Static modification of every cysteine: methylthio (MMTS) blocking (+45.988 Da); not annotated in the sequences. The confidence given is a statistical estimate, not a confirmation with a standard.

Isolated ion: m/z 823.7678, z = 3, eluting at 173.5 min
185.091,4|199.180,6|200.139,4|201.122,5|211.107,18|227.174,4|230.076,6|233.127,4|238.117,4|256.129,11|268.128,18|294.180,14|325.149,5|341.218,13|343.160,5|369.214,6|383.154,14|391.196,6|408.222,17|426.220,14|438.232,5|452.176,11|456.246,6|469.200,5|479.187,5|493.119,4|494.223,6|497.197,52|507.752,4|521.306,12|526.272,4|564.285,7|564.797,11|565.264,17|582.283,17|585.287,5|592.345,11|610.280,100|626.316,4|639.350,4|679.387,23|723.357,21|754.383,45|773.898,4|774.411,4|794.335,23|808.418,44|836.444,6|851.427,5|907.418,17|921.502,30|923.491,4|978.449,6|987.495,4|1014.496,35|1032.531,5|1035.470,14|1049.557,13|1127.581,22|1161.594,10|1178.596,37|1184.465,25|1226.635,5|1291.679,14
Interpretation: IN[Ammonia-loss]GDNILLSPSAIEQLESALNFK
Estimated probability: 70%
Precursor neutral mass: 2468.282 Da
Marked peaks: int(SP) at 185.09 | int(IL-CO) at 199.18 | int(LS) at 201.12 | b2 at 211.11 | int(IL) at 227.17 | int(DN) at 230.08 | int(PSA-H2O) at 238.12 | int(PSA) at 256.13 | b3 at 268.13 | y2 at 294.18 | int(NIL) at 341.22 | int(DNI) at 343.16 | int(PSAI) at 369.21 | b4 at 383.15 | y3-NH3 at 391.20 | y3 at 408.22 | int(DNIL) at 456.25 | a5 at 469.20 | b5-H2O at 479.19 | b5 at 497.20 | y4 at 521.31 | a6 at 582.28 | y5 at 592.35 | b6 at 610.28 | int(PSAIEQ) at 626.32 | b7 at 723.36 | y14²⁺ at 773.90 | y7 at 808.42 | b8 at 836.44 | y8 at 921.50 | b9 at 923.49 | y9-NH3 at 1032.53 | y9 at 1049.56 | b12 at 1178.60 | b13 at 1291.68

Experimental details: Sampled organism(s): Saccharomyces cerevisiae. Sample details: material: whole cell lysate, affinity pulldown eluate; medium: YPD; time: mid-exponential phase. Proteins were cut into peptides with trypsin. Analysis was carried out on Q Exactive.